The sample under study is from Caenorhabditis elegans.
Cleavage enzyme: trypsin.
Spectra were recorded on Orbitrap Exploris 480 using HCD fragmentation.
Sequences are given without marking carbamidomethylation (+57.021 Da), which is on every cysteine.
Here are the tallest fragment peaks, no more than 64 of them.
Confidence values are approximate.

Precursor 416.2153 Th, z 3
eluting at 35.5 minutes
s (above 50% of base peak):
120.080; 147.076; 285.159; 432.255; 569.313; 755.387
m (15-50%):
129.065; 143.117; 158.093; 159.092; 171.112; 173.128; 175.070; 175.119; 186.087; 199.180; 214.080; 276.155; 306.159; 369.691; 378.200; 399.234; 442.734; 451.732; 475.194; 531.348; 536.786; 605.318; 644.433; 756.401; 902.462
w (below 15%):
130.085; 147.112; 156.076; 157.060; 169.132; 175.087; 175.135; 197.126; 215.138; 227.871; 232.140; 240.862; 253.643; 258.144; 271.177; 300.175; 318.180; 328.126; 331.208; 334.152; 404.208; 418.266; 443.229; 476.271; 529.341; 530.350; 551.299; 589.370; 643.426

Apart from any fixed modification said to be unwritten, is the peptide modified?
No modification to report.

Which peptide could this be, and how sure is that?
SSGIFWHTVGR
Match confidence: high

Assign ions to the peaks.
120.080 [imm. F] | 143.117 [int(GI-28)] | 147.076 [a2] | 157.060 [b2-18] | 158.093 [y1-17] | 159.092 [imm. W] | 171.112 [int(GI)] | 175.070 [b2] | 175.119 [y1] | 214.080 [b3-18] | 232.140 [y2] | 258.144 [int(SGI)] | 276.155 [y5-18^2] | 285.159 [y5^2] | 306.159 [int(FW-28)] | 318.180 [int(GIF)] | 331.208 [y3] | 334.152 [int(FW)] | 369.691 [y6-17^2] | 378.200 [y6^2] | 432.255 [y4] | 442.734 [y7-18^2] | 451.732 [y7^2] | 536.786 [y9^2] | 551.299 [y5-18] | 569.313 [y5] | 755.387 [y6] | 902.462 [y7]

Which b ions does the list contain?
b2.

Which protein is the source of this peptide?
Huntington interacting protein related 1 (hipr-1, Q02328), residues 47 to 57.

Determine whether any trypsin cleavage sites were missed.
No missed cleavages.